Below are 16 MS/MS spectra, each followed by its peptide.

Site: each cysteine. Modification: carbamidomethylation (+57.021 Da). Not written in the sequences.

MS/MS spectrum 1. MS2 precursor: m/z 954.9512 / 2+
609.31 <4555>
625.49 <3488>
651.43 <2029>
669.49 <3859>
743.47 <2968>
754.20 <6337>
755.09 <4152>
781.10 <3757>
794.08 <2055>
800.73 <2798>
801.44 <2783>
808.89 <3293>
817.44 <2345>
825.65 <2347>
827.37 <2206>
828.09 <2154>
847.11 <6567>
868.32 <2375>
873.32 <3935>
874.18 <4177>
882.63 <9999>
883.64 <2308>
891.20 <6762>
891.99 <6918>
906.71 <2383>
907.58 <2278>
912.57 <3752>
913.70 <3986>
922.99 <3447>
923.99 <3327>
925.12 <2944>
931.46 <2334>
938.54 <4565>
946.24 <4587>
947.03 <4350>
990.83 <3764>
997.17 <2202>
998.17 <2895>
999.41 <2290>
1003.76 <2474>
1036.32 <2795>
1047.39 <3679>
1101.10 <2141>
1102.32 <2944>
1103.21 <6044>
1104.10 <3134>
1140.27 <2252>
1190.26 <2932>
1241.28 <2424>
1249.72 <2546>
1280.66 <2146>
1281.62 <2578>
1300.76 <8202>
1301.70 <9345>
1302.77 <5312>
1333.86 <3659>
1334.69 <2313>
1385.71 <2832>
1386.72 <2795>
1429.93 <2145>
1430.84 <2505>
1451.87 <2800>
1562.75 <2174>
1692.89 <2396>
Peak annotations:
  609.31 y5
  891.20 y15^2
  912.57 b8
  1300.76 b11 +SWD
  1429.93 b12 +E
  781.10 b13^2 +M
  946.24 precursor-H2O^2
Possible identities: {"KRAEEQGLSWDEMMAK": "high, 90%"}
Formula: C80H129N23O27S2; Bonds covered: 5 of 15; Observed mass: 1907.888 Da; Order not shown by the fragments: R2-L8, S9-D11, M14-K16

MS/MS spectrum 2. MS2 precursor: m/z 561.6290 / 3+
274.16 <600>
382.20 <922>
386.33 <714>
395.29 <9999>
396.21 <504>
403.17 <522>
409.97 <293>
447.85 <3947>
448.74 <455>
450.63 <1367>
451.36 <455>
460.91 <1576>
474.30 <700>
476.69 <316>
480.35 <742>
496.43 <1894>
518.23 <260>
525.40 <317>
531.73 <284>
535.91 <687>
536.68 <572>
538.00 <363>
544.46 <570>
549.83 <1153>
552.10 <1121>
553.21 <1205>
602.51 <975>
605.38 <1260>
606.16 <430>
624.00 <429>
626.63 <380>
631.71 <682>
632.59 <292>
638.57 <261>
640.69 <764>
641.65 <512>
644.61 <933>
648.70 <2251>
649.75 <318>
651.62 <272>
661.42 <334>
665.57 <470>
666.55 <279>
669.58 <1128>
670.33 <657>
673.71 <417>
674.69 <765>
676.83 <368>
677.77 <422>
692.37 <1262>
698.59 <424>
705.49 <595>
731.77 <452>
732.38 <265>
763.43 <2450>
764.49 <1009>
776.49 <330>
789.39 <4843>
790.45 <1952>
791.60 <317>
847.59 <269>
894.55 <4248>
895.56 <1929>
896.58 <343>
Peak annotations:
  274.16 y2 +VR
  403.17 y3 +E
  474.30 y4 +A
  692.37 y6 +MS
  789.39 y7 +P
  395.29 y7^2
  460.91 y8^2 +M
  518.23 y9^2 +D
  602.51 y11^2 +PA
  480.35 b4
  763.43 b7 +PAD
  382.20 b7^2
  894.55 b8 +M
  447.85 b8^2
  496.43 b9^2 +P
  605.38 b11^2 +MS
  705.49 b13^2 +AE
  764.49 b7 M+1
  790.45 y7 M+1
  895.56 b8 M+1
Possible identities: {"RPLIPADMPMSAEVR": "very high, 99%"}
Formula: C72H123N21O21S2; Bonds covered: 8 of 14; Observed mass: 1681.865 Da; Order not shown by the fragments: R1-I4, P5-A6, M10-S11, V14-R15

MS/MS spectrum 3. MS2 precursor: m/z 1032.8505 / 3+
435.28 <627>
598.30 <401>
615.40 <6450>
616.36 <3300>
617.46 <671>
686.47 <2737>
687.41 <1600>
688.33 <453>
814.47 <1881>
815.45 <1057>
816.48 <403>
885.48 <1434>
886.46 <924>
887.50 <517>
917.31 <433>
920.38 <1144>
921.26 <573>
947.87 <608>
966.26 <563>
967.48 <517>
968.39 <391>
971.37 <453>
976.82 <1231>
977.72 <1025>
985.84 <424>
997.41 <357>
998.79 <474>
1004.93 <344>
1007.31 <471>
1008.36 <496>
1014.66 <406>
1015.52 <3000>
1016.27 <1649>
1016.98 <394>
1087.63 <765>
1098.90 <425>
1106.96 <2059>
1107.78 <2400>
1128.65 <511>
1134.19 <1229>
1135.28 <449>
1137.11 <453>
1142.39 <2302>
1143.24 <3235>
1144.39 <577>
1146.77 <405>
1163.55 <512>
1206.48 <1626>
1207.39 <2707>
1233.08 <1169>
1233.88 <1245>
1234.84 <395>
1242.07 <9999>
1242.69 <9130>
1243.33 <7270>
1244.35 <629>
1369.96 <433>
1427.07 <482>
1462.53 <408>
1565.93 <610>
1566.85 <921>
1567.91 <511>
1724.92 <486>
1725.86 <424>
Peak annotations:
  615.40 y6
  686.47 y7 +A
  814.47 y8 +Q
  885.48 y9 +A
  1565.93 b14
  920.38 b17^2 +SAD
  976.82 b18^2 +L
  1106.96 b20^2 +LF
  1142.39 b21^2 +A
  1206.48 b22^2 +Q
  1242.07 b23^2 +A
  598.30 y6-NH3
  1015.52 y10-NH3
  1128.65 y11-NH3
  1233.08 b23-H2O^2 or b23-NH3^2
  616.36 y6 M+1
  687.41 y7 M+1
  815.45 y8 M+1
  886.46 y9 M+1
Possible identities: {"DVQELLASWSDHIASADLLFAQAPASNAR": "high, 90%"}
Formula: C136H210N38O45; Bonds covered: 7 of 28; Observed mass: 3095.530 Da; Order not shown by the fragments: D1-A14, S15-D17, L19-F20, P24-R29

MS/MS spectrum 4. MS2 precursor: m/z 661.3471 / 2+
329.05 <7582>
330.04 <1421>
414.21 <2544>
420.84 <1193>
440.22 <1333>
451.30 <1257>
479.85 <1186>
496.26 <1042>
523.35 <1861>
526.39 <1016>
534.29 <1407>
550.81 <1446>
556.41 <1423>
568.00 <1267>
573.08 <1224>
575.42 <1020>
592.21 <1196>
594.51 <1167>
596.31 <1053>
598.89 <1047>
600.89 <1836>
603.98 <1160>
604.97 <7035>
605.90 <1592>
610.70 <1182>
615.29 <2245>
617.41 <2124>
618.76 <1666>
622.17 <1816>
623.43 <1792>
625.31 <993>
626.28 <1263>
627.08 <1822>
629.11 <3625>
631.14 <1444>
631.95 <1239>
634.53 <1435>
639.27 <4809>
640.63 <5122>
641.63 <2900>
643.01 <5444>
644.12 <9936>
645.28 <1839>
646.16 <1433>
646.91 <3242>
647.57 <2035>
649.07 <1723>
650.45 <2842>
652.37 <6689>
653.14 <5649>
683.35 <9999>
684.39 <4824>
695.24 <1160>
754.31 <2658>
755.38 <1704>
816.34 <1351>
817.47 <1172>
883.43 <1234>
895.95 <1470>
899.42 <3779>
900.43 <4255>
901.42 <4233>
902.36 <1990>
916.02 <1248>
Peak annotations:
  414.21 y4
  683.35 y7 +PTA
  754.31 y8 +A
  556.41 y11^2 +NDQ
  604.97 y12^2 +P
  440.22 b4
  639.27 b6 +QA
  622.17 b6-NH3
  652.37 precursor-H2O^2
  684.39 y7 M+1
Possible identities: {"LPNDQAPTAPAAR": "very high, 99%"}
Formula: C56H92N18O19; Bonds covered: 6 of 12; Observed mass: 1320.680 Da; Order not shown by the fragments: N3-D4, P7-A9, P10-R13

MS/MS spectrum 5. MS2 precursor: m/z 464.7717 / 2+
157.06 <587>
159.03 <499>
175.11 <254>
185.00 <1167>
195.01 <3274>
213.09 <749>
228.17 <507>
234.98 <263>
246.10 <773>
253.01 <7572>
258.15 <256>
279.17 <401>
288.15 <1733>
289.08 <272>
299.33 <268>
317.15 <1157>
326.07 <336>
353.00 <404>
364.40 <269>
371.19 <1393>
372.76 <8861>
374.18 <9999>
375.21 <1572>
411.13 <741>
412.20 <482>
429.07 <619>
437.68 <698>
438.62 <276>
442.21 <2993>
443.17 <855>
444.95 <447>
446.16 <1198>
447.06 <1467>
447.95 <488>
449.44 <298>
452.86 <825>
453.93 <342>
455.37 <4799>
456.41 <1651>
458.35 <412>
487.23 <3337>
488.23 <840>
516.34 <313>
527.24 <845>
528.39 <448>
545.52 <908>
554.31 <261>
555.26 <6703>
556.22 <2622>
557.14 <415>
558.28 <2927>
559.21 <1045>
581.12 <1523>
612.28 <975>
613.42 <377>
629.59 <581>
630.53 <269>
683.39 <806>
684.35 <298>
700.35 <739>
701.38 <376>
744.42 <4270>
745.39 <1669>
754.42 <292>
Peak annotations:
  175.11 y1 +R
  246.10 y2 +A
  317.15 y3 +A
  374.18 y4 +G
  487.23 y5 +L
  558.28 y6 +A
  744.42 y7 +W
  372.76 y7^2
  185.00 b2 +AL
  371.19 b3 +W
  442.21 b4 +A
  555.26 b5 +L
  612.28 b6 +G
  683.39 b7 +A
  754.42 b8 +A
  228.17 y2-H2O
  527.24 a5
  455.37 precursor-H2O^2
  159.03 imm(W)
  375.21 y4 M+1
  443.17 b4 M+1
  488.23 y5 M+1
  556.22 b5 M+1
  559.21 y6 M+1
  613.42 b6 M+1
  684.35 b7 M+1
  745.39 y7 M+1
Possible identities: {"ALWALGAAR": "very high, 99%"}
Formula: C43H69N13O10; Bonds covered: 7 of 8; Observed mass: 927.529 Da; Order not shown by the fragments: A1-L2

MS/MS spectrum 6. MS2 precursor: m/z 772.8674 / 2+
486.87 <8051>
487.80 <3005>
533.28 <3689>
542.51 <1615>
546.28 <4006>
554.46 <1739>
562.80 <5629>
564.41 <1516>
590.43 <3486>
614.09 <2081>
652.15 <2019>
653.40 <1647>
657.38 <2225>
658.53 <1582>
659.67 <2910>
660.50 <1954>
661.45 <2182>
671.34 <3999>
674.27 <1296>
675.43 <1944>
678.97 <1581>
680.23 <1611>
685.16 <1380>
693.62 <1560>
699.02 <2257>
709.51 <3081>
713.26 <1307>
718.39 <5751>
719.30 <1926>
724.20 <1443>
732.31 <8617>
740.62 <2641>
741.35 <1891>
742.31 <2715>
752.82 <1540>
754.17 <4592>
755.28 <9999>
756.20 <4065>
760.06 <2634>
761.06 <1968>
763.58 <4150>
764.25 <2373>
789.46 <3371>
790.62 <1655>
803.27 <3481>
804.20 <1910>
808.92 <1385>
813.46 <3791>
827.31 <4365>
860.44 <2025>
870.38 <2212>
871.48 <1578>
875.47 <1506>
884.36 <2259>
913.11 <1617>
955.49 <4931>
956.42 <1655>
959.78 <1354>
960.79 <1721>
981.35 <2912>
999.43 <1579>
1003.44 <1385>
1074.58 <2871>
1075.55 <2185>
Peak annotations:
  546.28 y6
  675.43 y7 +E
  732.31 y8 +G
  803.27 y9 +A
  1003.44 y11 +EA
  1074.58 y12 +A
  671.34 b8
  742.31 b9 +A
  813.46 b10 +A
  870.38 b11 +G
  999.43 b12 +E
  763.58 precursor-H2O^2
  804.20 y9 M+1
  871.48 b11 M+1
  1075.55 y12 M+1
Possible identities: {"VAAASAAEAAGEGGEAGR": "high, 90%"}
Formula: C61H101N21O26; Bonds covered: 7 of 17; Observed mass: 1543.720 Da; Order not shown by the fragments: V1-A6, G13-R18

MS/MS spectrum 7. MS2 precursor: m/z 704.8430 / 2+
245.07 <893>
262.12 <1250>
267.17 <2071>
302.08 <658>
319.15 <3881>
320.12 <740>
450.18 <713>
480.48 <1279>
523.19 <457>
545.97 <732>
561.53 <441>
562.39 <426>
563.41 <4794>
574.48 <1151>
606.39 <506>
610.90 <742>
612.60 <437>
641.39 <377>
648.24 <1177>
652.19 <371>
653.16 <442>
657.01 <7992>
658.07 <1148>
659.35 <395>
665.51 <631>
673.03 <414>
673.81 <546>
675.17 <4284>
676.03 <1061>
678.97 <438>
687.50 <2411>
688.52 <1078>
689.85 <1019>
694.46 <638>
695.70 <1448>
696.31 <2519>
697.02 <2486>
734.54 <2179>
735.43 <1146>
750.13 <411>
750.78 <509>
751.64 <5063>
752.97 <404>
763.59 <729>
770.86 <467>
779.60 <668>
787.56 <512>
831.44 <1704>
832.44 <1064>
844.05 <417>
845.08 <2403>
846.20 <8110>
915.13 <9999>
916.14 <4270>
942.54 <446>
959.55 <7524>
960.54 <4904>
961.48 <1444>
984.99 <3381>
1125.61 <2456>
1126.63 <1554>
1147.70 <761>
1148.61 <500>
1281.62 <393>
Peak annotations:
  523.19 y4
  734.54 y6 +PN
  959.55 y8 +PQ
  480.48 y8^2
  545.97 y9^2 +M
  1147.70 y10 +G
  574.48 y10^2
  262.12 b2 +NF
  319.15 b3 +G
  450.18 b4 +M
  675.17 b6 +PQ
  942.54 y8-NH3
  245.07 b2-NH3
  302.08 b3-NH3
  695.70 precursor-H2O^2
  676.03 b6 M+1
  735.43 y6 M+1
  960.54 y8 M+1
  1148.61 y10 M+1
Possible identities: {"NFGMPQPNGYRK": "very high, 99%"}
Formula: C62H93N19O17S; Bonds covered: 5 of 11; Observed mass: 1407.671 Da; Order not shown by the fragments: N1-F2, P5-Q6, P7-N8, G9-K12

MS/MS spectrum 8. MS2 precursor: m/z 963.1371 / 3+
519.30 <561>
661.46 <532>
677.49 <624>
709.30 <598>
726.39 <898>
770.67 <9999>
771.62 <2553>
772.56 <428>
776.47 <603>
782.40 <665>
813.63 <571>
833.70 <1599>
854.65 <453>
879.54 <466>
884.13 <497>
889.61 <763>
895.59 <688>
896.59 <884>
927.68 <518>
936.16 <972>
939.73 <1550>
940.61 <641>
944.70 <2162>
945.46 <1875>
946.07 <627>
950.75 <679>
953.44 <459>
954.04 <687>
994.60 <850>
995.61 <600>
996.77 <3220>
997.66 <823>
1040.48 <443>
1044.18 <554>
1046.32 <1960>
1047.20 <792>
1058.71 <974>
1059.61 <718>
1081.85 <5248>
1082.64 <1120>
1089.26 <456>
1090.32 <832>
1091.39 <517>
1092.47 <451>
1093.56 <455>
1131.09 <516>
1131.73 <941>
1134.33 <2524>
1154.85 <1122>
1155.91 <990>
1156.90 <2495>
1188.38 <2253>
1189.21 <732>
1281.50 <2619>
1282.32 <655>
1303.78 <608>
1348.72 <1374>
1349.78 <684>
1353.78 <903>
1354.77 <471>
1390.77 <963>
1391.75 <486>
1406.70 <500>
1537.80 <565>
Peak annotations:
  782.40 y8
  895.59 y9 +L
  994.60 y10 +V
  1093.56 y11 +V
  1353.78 y13 +PY
  677.49 y13^2
  833.70 y16^2 +PSK
  939.73 y18^2 +PD
  996.77 y19^2 +N
  1046.32 y20^2 +V
  1081.85 y21^2 +A
  1131.09 y22^2 +V
  1188.38 y23^2 +N
  1281.50 y24^2 +W
  726.39 b5
  896.59 b7 +AV
  1406.70 b12
  519.30 y6-NH3
  709.30 b5-NH3
  879.54 b7-NH3
  995.61 y10 M+1
  1354.77 y13 M+1
Possible identities: {"YYWNVAVNPDPSKPYVVLDMTSSGGK": "very high, 99%"}
Formula: C132H195N31O40S; Bonds covered: 14 of 25; Observed mass: 2886.389 Da; Order not shown by the fragments: P9-D10, P11-S12, P14-Y15, D19-K26

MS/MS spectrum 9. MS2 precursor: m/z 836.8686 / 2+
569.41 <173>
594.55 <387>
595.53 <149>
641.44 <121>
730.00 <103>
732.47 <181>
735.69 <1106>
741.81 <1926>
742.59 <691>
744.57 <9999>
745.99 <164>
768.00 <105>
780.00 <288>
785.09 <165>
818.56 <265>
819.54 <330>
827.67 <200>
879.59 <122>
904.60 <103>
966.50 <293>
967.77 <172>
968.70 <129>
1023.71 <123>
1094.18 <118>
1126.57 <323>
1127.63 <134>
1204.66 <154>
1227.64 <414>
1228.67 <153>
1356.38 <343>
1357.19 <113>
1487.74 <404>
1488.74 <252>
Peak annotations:
  569.41 y5
  732.47 y6 +Y
  966.50 y8 +SF
  1126.57 y9 +C
  1227.64 y10 +T
  1487.74 y12 +PY
  744.57 y12^2
  780.00 y13^2 +A
  735.69 y12-H2O^2
  1127.63 y9 M+1
  1228.67 y10 M+1
  1488.74 y12 M+1
Possible identities: {"NAPYTCSFYSYATK": "very high, 99%"}
Formula: C76H105N17O24S; Bonds covered: 7 of 13; Observed mass: 1671.723 Da; Order not shown by the fragments: P3-Y4, S7-F8, S10-K14

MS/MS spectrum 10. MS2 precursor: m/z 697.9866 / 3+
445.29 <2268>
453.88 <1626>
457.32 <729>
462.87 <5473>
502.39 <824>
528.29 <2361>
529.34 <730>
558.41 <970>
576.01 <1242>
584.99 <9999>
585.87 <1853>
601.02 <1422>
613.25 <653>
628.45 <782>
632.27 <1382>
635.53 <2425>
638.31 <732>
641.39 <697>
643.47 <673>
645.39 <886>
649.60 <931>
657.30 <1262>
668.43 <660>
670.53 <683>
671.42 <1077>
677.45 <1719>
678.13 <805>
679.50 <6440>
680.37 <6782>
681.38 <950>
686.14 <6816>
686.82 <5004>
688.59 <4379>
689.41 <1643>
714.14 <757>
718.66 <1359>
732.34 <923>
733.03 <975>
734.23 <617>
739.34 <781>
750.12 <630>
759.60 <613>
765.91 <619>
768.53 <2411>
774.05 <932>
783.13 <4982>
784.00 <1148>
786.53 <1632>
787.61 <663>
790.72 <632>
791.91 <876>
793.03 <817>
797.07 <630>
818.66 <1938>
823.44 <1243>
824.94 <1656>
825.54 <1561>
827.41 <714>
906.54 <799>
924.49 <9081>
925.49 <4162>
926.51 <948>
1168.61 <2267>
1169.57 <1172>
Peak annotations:
  680.37 y5
  827.41 y6 +F
  635.53 y10^2
  686.14 y11^2 +T
  783.13 y13^2 +PP
  818.66 y14^2 +A
  457.32 b5
  528.29 b6 +A
  823.44 b9 +PPT
  462.87 b10^2 +T
  774.05 y13-H2O^2
  502.39 b11-H2O^2 or y4-H2O
  576.01 b12-H2O^2 or y9-H2O^2
  584.99 y9^2 or b12^2
  924.49 y7 or b10
  1168.61 y9 or b12
  529.34 b6 M+1
  681.38 y5 M+1
Possible identities: {"AGPACAPPTTPFPFCVCNK": "very high, 99%"}
Formula: C92H138N24O26S3; Bonds covered: 7 of 18; Observed mass: 2090.938 Da; Order not shown by the fragments: A1-C5, P11-P13, C15-K19

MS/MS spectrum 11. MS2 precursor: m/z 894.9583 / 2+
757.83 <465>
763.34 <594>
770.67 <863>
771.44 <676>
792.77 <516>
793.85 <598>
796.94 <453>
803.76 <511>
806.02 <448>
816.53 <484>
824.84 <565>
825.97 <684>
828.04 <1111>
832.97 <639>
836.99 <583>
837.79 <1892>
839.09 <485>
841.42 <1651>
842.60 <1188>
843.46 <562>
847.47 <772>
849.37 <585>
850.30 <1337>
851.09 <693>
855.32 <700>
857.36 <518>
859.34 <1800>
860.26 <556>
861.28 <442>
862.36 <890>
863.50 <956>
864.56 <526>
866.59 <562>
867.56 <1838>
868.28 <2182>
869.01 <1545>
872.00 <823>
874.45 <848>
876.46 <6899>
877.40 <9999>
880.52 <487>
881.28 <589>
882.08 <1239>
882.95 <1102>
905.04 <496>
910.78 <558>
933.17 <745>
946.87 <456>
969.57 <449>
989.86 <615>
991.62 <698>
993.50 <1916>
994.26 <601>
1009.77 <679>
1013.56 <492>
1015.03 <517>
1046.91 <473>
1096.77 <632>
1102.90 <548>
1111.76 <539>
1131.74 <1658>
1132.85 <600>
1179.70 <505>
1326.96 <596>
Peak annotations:
  763.34 y7
  991.62 y9 +VE
  1179.70 y11 +ST
  837.79 y15^2
  874.45 y8-H2O
Possible identities: {"DFTVFSTVEGVVVFDK": "high, 90%"}
Formula: C84H125N17O26; Bonds covered: 4 of 15; Observed mass: 1787.902 Da; Order not shown by the fragments: F2-F5, S6-T7, V8-E9, G10-K16

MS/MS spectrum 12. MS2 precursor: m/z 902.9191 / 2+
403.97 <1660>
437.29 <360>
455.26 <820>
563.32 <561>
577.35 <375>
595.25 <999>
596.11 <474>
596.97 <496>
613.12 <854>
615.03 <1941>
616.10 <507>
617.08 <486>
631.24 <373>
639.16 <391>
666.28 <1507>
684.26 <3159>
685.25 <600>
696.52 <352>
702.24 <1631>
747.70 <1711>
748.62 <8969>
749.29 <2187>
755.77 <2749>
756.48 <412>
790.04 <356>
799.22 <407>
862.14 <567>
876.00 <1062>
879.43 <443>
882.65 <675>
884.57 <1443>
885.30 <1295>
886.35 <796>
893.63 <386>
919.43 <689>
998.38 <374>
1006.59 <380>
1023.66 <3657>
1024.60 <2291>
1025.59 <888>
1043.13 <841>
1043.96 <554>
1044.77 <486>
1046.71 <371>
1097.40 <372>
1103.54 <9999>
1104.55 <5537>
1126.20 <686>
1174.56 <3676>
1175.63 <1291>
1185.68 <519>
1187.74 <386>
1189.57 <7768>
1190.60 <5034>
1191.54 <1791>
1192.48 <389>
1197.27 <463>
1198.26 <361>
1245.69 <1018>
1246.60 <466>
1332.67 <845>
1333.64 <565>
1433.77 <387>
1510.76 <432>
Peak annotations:
  563.32 y4
  919.43 y8
  1006.59 y9 +S
  1103.54 y10 +P
  1174.56 y11 +A
  1245.69 y12 +A
  1332.67 y13 +S
  1433.77 y14 +T
  631.24 b8
  702.24 b9 +A
  799.22 b10 +P
  455.26 b6-H2O
  613.12 b8-H2O
  684.26 b9-H2O
  685.25 b9-H2O M+1
  1104.55 y10 M+1
  1175.63 y11 M+1
  1246.60 y12 M+1
  1333.64 y13 M+1
Possible identities: {"EGGGATSAAPSGPMATTWR": "very high, 99%"}
Formula: C75H117N23O27S; Bonds covered: 8 of 18; Observed mass: 1803.824 Da; Order not shown by the fragments: E1-A5, G12-A15, T16-R19

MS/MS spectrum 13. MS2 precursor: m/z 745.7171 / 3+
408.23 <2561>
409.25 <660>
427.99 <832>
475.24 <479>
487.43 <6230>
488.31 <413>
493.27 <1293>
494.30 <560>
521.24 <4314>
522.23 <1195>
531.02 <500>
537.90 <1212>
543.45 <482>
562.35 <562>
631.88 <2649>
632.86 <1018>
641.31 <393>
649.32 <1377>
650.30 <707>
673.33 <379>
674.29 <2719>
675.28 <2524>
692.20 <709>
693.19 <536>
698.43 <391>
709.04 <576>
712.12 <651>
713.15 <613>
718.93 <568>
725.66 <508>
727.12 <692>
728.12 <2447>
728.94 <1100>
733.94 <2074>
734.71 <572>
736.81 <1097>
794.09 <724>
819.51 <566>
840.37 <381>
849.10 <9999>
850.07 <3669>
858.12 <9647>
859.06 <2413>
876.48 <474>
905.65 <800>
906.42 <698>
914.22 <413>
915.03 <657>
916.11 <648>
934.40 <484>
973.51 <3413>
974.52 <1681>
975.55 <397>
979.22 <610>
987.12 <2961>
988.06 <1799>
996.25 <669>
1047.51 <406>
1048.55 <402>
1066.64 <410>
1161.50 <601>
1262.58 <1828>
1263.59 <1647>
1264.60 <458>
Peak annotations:
  475.24 y4
  562.35 y5 +S
  649.32 y6 +S
  876.48 y9 +GGI
  973.51 y10 +P
  487.43 y10^2
  537.90 y11^2 +T
  858.12 y17^2
  408.23 b3 +MLY
  521.24 b4 +I
  934.40 b8
  1047.51 b9 +L
  1161.50 b10 +N
  1262.58 b11 +T
  631.88 b11^2
  849.10 y17-H2O^2
  905.65 y18-H2O^2
  987.12 y19-H2O^2
  493.27 a4
  409.25 b3 M+1
  522.23 b4 M+1
  650.30 y6 M+1
  974.52 y10 M+1
  1263.59 b11 M+1
Possible identities: {"MLYIPSNDLNTPGGISSTLNK": "very high, 99%"}
Formula: C97H159N25O33S; Bonds covered: 10 of 20; Observed mass: 2234.129 Da; Order not shown by the fragments: M1-Y3, P5-D8, G13-I15, T18-K21

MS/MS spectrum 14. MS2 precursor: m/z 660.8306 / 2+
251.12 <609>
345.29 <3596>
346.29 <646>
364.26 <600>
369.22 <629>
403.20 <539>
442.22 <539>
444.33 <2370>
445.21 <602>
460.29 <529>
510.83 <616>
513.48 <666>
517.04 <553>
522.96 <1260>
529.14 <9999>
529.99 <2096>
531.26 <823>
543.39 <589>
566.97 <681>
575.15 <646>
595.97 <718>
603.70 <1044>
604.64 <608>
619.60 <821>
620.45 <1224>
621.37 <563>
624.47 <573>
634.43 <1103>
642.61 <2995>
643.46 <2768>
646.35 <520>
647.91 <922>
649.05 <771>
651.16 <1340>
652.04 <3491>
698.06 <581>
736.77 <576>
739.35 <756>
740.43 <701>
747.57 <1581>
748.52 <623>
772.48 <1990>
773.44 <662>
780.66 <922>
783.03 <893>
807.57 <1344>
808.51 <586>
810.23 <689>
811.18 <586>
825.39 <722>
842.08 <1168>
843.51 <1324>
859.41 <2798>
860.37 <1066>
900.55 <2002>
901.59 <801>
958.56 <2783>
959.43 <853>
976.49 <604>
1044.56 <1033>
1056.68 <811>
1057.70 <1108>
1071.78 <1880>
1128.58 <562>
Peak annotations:
  345.29 y3 +GLR
  444.33 y4 +V
  543.39 y5 +V
  772.48 y7 +DN
  843.51 y8 +A
  900.55 y9 +G
  1044.56 y11 +GS
  522.96 y11^2
  976.49 b10
  403.20 b4-H2O
  460.29 b5-H2O
  531.26 b6-H2O
  646.35 b7-H2O
  859.41 b9-H2O
  958.56 b10-H2O
  1128.58 b12-H2O
  652.04 precursor-H2O^2
  445.21 y4 M+1
  773.44 y7 M+1
  901.59 y9 M+1
Possible identities: {"EFGSGADNVVGLR": "very high, 99%"}
Formula: C56H89N17O20; Bonds covered: 7 of 12; Observed mass: 1319.647 Da; Order not shown by the fragments: E1-F2, G3-S4, D7-N8, G11-R13

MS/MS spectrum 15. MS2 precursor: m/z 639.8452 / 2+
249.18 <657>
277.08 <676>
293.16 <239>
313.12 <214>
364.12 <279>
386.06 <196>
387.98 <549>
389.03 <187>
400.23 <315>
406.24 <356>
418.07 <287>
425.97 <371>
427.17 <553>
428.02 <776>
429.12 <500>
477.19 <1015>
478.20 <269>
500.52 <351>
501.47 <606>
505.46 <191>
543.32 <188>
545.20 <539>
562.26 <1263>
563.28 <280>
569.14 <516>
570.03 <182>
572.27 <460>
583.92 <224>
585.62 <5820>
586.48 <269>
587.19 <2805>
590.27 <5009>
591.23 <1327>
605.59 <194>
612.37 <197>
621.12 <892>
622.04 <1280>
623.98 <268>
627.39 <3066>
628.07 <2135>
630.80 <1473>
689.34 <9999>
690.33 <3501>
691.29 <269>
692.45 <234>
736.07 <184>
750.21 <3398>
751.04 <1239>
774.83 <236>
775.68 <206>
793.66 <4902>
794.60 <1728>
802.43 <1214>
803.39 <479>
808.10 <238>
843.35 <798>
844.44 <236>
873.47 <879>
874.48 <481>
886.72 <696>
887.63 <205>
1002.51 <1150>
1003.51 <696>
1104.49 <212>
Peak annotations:
  689.34 y6
  802.43 y7 +L
  873.47 y8 +A
  1002.51 y9 +E
  277.08 b2 +LY
  406.24 b3 +E
  477.19 b4 +A
  590.27 b5 +L
  1104.49 b10
  427.17 y4-H2O
  572.27 b5-H2O
  249.18 a2
  562.26 a5
  630.80 precursor-H2O^2
  478.20 b4 M+1
  591.23 b5 M+1
  690.33 y6 M+1
  803.39 y7 M+1
  874.48 y8 M+1
  1003.51 y9 M+1
Possible identities: {"LYEALPFQAAR": "very high, 99%"}
Formula: C60H91N15O16; Bonds covered: 5 of 10; Observed mass: 1277.676 Da; Order not shown by the fragments: L1-Y2, P6-A10

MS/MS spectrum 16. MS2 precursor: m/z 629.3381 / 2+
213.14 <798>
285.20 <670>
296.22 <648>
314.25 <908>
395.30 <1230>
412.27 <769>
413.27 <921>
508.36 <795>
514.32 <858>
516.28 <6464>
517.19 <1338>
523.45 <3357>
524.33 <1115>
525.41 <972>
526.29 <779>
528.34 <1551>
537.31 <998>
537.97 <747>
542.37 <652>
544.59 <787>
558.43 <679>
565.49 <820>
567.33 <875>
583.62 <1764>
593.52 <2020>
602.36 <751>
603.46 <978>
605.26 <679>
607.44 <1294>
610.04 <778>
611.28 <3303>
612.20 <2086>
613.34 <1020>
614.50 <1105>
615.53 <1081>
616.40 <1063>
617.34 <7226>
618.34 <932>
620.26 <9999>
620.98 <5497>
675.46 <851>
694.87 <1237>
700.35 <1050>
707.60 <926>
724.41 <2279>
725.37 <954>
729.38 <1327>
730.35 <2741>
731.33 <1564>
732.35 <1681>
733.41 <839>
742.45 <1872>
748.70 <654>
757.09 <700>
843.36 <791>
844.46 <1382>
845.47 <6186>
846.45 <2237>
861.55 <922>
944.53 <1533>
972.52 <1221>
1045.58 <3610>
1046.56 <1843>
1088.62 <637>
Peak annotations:
  516.28 y4
  617.34 y5 +T
  730.35 y6 +L
  845.47 y7 +D
  944.53 y8 +V
  1045.58 y9 +T
  523.45 y9^2
  213.14 b2 +LV
  314.25 b3 +T
  413.27 b4 +V
  528.34 b5 +D
  742.45 b7 +LT
  296.22 b3-H2O
  395.30 b4-H2O
  724.41 b7-H2O
  620.26 precursor-H2O^2
  517.19 y4 M+1
  618.34 y5 M+1
  725.37 b7-H2O M+1
  731.33 y6 M+1
  846.45 y7 M+1
  1046.56 y9 M+1
Possible identities: {"LVTVDLTPEDR": "very high, 99%"}
Formula: C54H92N14O20; Bonds covered: 6 of 10; Observed mass: 1256.662 Da; Order not shown by the fragments: L1-V2, P8-R11

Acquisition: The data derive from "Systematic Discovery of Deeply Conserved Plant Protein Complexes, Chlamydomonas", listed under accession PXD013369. Source species: Chlamydomonas reinhardtii. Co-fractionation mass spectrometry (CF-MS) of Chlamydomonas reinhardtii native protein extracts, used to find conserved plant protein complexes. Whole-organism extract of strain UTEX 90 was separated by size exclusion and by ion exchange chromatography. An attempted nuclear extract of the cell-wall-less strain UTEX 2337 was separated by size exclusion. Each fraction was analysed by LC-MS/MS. Peptides were produced with trypsin as the protease. Fragments were measured at unit resolution, so match them within 0.5 m/z.